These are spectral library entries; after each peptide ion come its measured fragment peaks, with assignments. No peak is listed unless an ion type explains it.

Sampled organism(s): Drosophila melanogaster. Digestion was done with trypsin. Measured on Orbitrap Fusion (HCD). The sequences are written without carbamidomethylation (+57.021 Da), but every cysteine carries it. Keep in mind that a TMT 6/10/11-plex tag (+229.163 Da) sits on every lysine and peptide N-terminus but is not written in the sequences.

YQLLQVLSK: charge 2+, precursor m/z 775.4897
-----
1087.672=11 = b7
974.586=13 = b6
916.603=10 = y6
875.516=28 = b5
803.518=10 = y5
747.460=18 = b4
675.461=13 = y4
634.377=23 = b3
576.392=13 = y3
521.291=26 = b2
493.299=11 = a2
463.307=16 = y2
393.234=10 = b1
376.276=25 = y1
365.238=7 = a1
230.170=100 = intact tag
136.076=16 = immonium Y
-----
Estimated confidence: confident

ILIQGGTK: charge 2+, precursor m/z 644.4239
-----
945.592=31 = y7
912.571=2 = b7
884.578=3 = a7
832.508=24 = y6
811.523=4 = b6
754.501=5 = b5
719.424=32 = y5
702.398=14 = y5-17
701.414=5 = y5-18
697.480=16 = b4
669.485=3 = a4
635.910=3 = prec-17^2
591.366=34 = y4
569.421=26 = b3
541.428=5 = a3
534.346=9 = y3
477.323=4 = y2
456.338=56 = b2
428.343=7 = a2
376.275=20 = y1
351.210=2 = y5-18^2
343.254=50 = b1
315.259=31 = a1
242.149=2 = internal IQ
230.170=100 = intact tag
-----
Estimated confidence: confident

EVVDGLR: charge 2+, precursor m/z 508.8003
-----
842.486=3 = b6
814.486=6 = a6
729.397=28 = b5
701.402=7 = a5
559.319=5 = y5
557.349=24 = b3
542.292=2 = y5-17
529.354=7 = a3
460.251=34 = y4
458.281=37 = b2
443.224=11 = y4-17
442.240=4 = y4-18
430.286=14 = a2
345.224=100 = y3
328.198=9 = y3-17
288.203=2 = y2
286.139=2 = internal DGL
271.176=7 = y2-17
230.170=16 = intact tag
175.119=66 = y1
171.113=5 = internal GL
158.092=25 = y1-17
157.108=3 = y1-18
143.118=12 = internal GL-28
112.087=9 = immonium R-17
-----
Estimated confidence: confident

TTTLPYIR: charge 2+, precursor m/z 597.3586
-----
906.512=20 = b6
863.498=21 = y7
661.405=9 = y5
646.397=72 = b4
618.403=15 = a4
588.351=7 = prec-18^2
548.318=21 = y4
533.313=45 = b3
531.291=32 = y4-17
515.303=14 = b3-18
432.264=13 = b2
374.206=11 = internal LPY
331.218=12 = b1
303.222=7 = a1
271.176=16 = y2-17
230.170=100 = intact tag
175.119=79 = y1
158.092=13 = y1-17
136.076=12 = immonium Y
112.087=10 = immonium R-17
-----
Estimated confidence: confident

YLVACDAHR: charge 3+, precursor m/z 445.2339
-----
729.308=21 = y6
676.422=10 = b4
658.272=23 = y5
641.245=4 = y5-17
605.385=39 = b3
577.391=7 = a3
506.317=100 = b2
498.241=23 = y4
481.215=3 = y4-17
478.322=18 = a2
393.233=84 = b1
383.214=36 = y3
366.188=5 = y3-17
365.238=19 = a1
347.102=4 = internal ACD
329.639=3 = y5^2
324.130=3 = internal DAH
321.126=4 = y5-17^2
312.177=10 = y2
295.151=8 = y2-17
276.064=4 = internal CD
230.170=47 = intact tag
209.103=8 = internal AH
192.111=3 = y3^2
175.119=42 = y1
158.092=8 = y1-17
156.592=5 = y2^2
133.043=21 = immonium C(cam)
112.087=4 = immonium R-17
110.071=28 = immonium H
-----
Estimated confidence: confident